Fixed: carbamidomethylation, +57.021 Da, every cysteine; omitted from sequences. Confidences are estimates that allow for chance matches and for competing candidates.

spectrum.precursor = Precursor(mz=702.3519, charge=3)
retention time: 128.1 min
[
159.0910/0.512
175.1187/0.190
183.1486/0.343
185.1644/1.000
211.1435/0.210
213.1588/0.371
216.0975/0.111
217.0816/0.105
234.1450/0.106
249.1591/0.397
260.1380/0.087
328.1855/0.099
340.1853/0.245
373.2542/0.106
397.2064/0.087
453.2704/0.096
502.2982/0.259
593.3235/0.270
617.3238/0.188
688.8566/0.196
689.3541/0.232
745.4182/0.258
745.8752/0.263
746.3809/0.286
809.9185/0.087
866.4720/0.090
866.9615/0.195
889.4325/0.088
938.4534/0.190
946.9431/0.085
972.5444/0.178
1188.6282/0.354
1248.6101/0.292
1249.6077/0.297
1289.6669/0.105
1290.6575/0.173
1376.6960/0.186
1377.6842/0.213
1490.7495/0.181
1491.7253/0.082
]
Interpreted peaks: 175.1187 is y1 +R; 373.2542 is y3 +VV; 502.2982 is y4 +E; 617.3238 is y5 +N(deam); 745.4182 is y6 +K; 972.5444 is y8 +NL; 1188.6282 is y10 +SE; 1289.6669 is y11 +T; 1376.6960 is y12 +S; 688.8566 is y12^2; 1490.7495 is y13 +N; 745.8752 is y13^2; 889.4325 is y15^2 +TW; 946.9431 is y16^2 +D; 213.1588 is b2 +VI; 328.1855 is b3 +D; 185.1644 is a2; 217.0816 is int DT; 159.0910 is imm(W); 689.3541 is y12^2+i; 746.3809 is y13^2+i
Suggested sequence: VIDTWNSTSENLKN(deam)EVVR - 99%
Mods: deamidation on N14; Chemical formula: C90H145N25O33; Mass error: -4.6 ppm; Matched intensity: 59%; Cleavages seen: 12 of 17; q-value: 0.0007; Precursor neutral mass: 2104.034 Da; Order not shown by the fragments: V1-I2, T4-W5, S9-E10, N11-L12

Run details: Sample conditions: organism: Trichodesmium; material: colonies of mixed morphology; setting: open ocean surface, subtropical Atlantic; extract: SDS protein extract, tryptic digest. Cleaved with trypsin. The instrument in this experiment was Q Exactive HF.